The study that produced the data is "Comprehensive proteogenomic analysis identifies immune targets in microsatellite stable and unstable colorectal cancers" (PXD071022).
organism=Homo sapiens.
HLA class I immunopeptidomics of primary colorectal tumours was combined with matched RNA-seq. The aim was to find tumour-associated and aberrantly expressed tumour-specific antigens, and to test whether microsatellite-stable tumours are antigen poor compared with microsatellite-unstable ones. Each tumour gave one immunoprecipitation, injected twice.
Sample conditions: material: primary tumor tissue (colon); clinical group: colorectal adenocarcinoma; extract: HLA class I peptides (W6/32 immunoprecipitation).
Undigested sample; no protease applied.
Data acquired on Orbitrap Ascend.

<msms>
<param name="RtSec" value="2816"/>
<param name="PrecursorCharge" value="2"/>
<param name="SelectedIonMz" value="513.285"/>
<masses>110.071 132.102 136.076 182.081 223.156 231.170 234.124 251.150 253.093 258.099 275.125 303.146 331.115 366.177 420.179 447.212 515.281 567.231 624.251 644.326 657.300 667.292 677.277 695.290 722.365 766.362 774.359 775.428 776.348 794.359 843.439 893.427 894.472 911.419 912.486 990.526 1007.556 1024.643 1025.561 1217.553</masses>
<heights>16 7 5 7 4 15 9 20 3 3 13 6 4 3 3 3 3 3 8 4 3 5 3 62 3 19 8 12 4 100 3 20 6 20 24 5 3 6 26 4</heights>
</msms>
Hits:
  LHDLSKAEL - near certain, 99%
Backbone bonds with an ion: 4 of 8 | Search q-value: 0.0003 | Protein: RE1-silencing transcription factor (REST, Q13127) | Position in protein: 33-41 | Measured neutral mass: 1024.555 Da | Order not shown by the fragments: L4-E8
What each peak is: 132.102 -> y1 | 775.428 -> y7 | 912.486 -> y8 | 251.150 -> b2 | 366.177 -> b3 | 894.472 -> b8 | 223.156 -> a2 | 1025.561 -> p | 110.071 -> Imm-H